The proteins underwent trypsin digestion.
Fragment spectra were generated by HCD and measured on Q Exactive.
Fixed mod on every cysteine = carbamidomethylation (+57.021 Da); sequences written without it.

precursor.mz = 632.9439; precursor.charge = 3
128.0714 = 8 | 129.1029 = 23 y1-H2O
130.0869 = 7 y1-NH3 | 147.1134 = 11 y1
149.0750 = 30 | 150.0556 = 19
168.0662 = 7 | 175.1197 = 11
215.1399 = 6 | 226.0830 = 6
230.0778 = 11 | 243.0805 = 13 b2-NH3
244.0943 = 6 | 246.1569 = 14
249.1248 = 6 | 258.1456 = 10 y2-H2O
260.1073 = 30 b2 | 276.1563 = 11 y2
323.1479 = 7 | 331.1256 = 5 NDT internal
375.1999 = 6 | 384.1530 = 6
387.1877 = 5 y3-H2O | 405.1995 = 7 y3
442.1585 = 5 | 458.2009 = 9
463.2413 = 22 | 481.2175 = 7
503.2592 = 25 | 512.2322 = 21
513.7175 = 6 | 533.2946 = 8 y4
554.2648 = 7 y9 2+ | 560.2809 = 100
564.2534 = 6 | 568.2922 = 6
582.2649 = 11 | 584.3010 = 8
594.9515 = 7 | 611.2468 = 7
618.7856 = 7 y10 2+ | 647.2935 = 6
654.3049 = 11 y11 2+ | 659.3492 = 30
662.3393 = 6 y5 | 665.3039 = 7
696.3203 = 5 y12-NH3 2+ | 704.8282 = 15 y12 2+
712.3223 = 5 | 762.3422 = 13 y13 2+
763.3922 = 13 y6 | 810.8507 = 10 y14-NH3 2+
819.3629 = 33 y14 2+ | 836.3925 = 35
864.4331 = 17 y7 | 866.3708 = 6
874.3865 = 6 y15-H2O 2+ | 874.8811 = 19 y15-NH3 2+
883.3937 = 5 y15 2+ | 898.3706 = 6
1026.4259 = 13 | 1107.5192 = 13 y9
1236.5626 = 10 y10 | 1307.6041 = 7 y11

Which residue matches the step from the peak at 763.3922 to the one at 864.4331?
The difference is 101.0409, which corresponds to threonine (T), residue mass 101.0477.

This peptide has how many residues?
Length: 16 residues.

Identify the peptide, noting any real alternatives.
MQNDTAENETTEKEEK - secure, 99%

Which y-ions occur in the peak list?
y1, y2, y3, y4, y5, y6, y7, y9, y10, y11, y12, y13, y14 and y15.

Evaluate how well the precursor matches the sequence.
The expected m/z is 632.9424, making the error +2.3 ppm.

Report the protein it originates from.
Caldesmon (CALD1, Q05682), residues 137 to 152.